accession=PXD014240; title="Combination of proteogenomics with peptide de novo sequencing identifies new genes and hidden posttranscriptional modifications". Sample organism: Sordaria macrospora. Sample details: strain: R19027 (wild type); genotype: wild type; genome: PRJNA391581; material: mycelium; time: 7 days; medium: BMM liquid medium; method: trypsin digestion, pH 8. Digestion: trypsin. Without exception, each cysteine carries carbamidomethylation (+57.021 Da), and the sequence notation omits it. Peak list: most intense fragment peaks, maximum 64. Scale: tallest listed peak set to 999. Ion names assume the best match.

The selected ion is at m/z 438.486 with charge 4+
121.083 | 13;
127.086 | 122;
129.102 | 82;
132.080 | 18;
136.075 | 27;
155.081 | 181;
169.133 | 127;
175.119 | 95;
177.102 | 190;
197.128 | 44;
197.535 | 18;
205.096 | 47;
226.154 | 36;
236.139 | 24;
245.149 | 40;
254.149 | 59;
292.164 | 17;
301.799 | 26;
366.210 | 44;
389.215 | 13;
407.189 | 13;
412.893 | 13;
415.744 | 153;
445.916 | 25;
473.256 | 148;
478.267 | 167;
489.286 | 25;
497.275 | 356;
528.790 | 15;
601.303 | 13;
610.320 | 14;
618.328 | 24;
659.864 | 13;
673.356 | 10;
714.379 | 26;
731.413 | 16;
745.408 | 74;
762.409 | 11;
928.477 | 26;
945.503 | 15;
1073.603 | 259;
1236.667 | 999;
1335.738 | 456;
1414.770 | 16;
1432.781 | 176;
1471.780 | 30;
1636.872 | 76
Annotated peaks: y1 at 175.119; y4 at 489.286; y4²⁺ at 245.149; y5 at 618.328; y6 at 731.413; y6²⁺ at 366.210; y7²⁺ at 415.744; y8 at 945.503; y8²⁺ at 473.256; y9 at 1073.603; y10 at 1236.667; y10³⁺ at 412.893; y11 at 1335.738; y11³⁺ at 445.916; y12 at 1432.781; y12³⁺ at 478.267; y13²⁺ at 745.408; y13³⁺ at 497.275; y14 at 1636.872; y4-H2O²⁺ at 236.139; y5-NH3 at 601.303; y6-NH3 at 714.379; y8-NH3 at 928.477; y9-NH3²⁺ at 528.790; y10-NH3²⁺ at 610.320; y11-NH3²⁺ at 659.864; y12-H2O at 1414.770; int. GP-CO at 127.086; int. GP at 155.081; int. PV-CO at 169.133; int. GF-CO at 177.102; int. PV at 197.128; int. GF at 205.096; int. GPV at 254.149; int. YK at 292.164; int. YKD at 407.189; Y immonium at 136.075
Suggested sequence: GGFGPVYKDVLESARR, probability 99%
Backbone bonds with an ion: 12 of 15
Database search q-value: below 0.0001
Protein: Threonine synthase (SMACR_08873, A0A8S8ZFR0)
Taxon: Sordaria macrospora
Neutral mass: 1749.915 Da
Order not shown by the fragments: S13-R15